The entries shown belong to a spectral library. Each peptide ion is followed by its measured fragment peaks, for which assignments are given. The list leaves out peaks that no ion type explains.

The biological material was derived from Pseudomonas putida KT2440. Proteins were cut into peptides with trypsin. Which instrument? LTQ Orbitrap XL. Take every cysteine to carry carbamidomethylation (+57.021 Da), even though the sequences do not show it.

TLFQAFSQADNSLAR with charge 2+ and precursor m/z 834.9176
120.081 <98.4> "imm. F" | 175.119 <49.4> "y1+" | 187.144 <71.5> "a2+"
215.139 <63.8> "b2+" | 216.096 <7.0> "int(SQ)" | 246.155 <7.2> "y2+"
276.135 <46.9> "int(FQ)" | 347.172 <17.7> "int(FQA)" | 560.318 <22.6> "y5+"
675.336 <21.8> "y6+" | 746.369 <26.5> "y7+" | 874.444 <25.0> "y8+"
961.467 <80.9> "y9+" | 1108.533 <100.0> "y10+" | 1179.572 <86.3> "y11+"
How sure: secure

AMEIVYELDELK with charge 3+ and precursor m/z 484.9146
102.055 <14.8> "imm. E" | 104.053 <14.6> "imm. M" | 129.102 <44.3> "y1-H2O+"
136.075 <100.0> "imm. Y" | 147.113 <4.7> "y1+" | 175.089 <10.3> "a2+"
203.085 <15.5> "b2+" | 260.196 <15.8> "y2+" | 332.127 <34.1> "b3+"
504.266 <23.3> "y4+" | 617.350 <40.1> "y5+" | 746.392 <16.4> "y6+"
How sure: secure